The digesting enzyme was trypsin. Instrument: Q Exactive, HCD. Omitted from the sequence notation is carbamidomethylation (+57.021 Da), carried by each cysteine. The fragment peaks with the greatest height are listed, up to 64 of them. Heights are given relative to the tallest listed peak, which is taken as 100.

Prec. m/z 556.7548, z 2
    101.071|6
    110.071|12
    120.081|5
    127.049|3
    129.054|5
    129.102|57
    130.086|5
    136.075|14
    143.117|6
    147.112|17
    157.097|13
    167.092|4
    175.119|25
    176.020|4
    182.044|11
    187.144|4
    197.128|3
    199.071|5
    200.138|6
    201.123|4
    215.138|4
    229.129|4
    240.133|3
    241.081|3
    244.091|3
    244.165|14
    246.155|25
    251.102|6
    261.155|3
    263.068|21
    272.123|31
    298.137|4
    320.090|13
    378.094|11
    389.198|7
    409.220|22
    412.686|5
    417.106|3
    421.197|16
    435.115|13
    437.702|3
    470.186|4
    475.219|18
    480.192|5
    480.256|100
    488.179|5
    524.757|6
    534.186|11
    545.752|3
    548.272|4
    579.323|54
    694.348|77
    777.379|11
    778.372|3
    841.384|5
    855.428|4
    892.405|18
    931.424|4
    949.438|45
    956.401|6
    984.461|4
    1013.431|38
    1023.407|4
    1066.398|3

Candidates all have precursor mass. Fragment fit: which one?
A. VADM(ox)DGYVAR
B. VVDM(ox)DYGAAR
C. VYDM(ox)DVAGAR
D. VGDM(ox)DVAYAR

D - VGDM(ox)DVAYAR.

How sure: near certain
Fragment annotation: 480.256 [y4] | 694.348 [y6] | 129.102 [a2] | 579.323 [y5] | 949.438 [y9-CH4SO] | 1013.431 [y9] | 272.123 [b3] | 246.155 [y2] | 175.119 [y1] | 409.220 [y3] | 263.068 [internal-DM(ox)] | 421.197 [y7++] | 136.075 [Imm-Y] | 320.090 [internal-GDM(ox)] | 435.115 [internal-GDM(ox)D] | 157.097 [b2] | 534.186 [b5] | 378.094 [internal-DM(ox)D] | 389.198 [y7-CH4SO++] | 524.757 [prec-CH4SO++] | 841.384 [y7] | 412.686 [y7-NH3++] | 470.186 [b5-CH4SO] | 229.129 [y2-NH3]